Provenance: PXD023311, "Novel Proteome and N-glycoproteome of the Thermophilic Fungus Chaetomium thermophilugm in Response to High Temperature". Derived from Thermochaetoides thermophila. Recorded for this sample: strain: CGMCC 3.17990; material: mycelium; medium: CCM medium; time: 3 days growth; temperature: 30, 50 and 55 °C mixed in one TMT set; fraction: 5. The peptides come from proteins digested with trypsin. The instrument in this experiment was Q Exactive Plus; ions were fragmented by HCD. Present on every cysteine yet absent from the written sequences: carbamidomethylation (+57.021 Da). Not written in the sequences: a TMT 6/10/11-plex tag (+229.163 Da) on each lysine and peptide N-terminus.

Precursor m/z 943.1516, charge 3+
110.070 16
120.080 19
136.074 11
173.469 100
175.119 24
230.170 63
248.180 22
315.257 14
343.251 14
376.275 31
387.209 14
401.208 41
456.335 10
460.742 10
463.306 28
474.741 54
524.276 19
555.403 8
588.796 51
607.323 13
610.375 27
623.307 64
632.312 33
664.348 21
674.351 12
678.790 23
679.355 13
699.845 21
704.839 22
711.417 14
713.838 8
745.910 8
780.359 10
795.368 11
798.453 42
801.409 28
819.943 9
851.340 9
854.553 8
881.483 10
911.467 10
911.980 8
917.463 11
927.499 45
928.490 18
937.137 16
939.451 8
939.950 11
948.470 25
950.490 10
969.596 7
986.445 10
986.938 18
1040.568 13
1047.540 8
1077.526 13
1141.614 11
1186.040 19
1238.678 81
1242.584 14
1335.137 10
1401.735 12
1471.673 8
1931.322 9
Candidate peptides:
  YVDGHFVESYYPTIESTFSK (prob. 0.90)
Monoisotopic mass: 2826.4158 Da
Precursor mass error: +6.1 ppm
Intensity explained: 61%
Cleavages seen: 17 of 19
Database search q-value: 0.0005
Protein: Putative GTP-binding protein (CTHT_0028020, G0S7G1)
Species: Chaetomium thermophilum
Neutral mass: 2826.433 Da
Assignments: 110.07 -> Imm-H, 120.08 -> Imm-F, 136.07 -> Imm-Y, 230.17 -> intact tag, 376.28 -> y1, 401.21 -> b5++, 463.31 -> y2, 474.74 -> b6++, 524.28 -> b7++, 588.80 -> b8++, 607.32 -> b3, 610.38 -> y3, 623.31 -> b9-H2O++, 632.31 -> b9++, 664.35 -> b4, 704.84 -> b10-H2O++, 711.42 -> y4, 713.84 -> b10++, 795.37 -> b11++, 798.45 -> y5, 801.41 -> b5, 927.50 -> y6, 937.14 -> prec-H2O+++, 948.47 -> b6, 1040.57 -> y7, 1047.54 -> b7, 1141.61 -> y8, 1238.68 -> y9, 1401.74 -> y10